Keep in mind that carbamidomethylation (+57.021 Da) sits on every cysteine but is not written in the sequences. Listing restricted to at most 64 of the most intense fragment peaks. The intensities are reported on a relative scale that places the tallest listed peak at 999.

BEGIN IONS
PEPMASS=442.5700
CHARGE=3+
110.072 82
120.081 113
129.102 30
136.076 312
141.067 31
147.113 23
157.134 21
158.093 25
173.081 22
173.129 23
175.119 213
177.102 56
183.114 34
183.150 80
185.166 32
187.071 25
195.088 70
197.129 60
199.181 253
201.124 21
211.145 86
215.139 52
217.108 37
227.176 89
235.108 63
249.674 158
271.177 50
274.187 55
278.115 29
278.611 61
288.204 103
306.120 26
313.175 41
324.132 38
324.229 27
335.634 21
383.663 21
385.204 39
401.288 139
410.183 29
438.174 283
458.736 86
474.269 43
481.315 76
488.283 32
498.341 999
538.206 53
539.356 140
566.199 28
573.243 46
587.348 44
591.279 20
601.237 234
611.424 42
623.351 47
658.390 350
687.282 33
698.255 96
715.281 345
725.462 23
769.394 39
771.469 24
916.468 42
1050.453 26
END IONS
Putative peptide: HGENYNIPLLR - 99%
Monoisotopic mass: 1324.6888 Da
Matched intensity: 68%
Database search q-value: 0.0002
Organism: Sordaria macrospora
Neutral mass: 1324.688 Da
Peak labels:
| m/z | ion |
|---|---|
| 110.072 | H immonium |
| 136.076 | Y immonium |
| 158.093 | y1-NH3 |
| 175.119 | y1 |
| 183.150 | int IP-CO |
| 187.071 | int GE |
| 195.088 | b2 |
| 199.181 | int LL-CO |
| 211.145 | int IP |
| 227.176 | int LL |
| 249.674 | y4++ |
| 271.177 | y2-NH3 |
| 278.115 | int NY |
| 288.204 | y2 |
| 306.120 | b3-H2O |
| 324.132 | b3 |
| 324.229 | int IPL |
| 401.288 | y3 |
| 438.174 | b4 |
| 481.315 | y4-NH3 |
| 498.341 | y4 |
| 573.243 | a5 |
| 601.237 | b5 |
| 611.424 | y5 |
| 687.282 | a6 |
| 698.255 | b6-NH3 |
| 715.281 | b6 |
| 725.462 | y6 |

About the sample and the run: The sample derives from Sordaria macrospora. The proteins were cleaved with trypsin. The measurements were made on Q Exactive HF. Processing: isotope clusters collapsed and converted to charge 1; other peaks left as measured.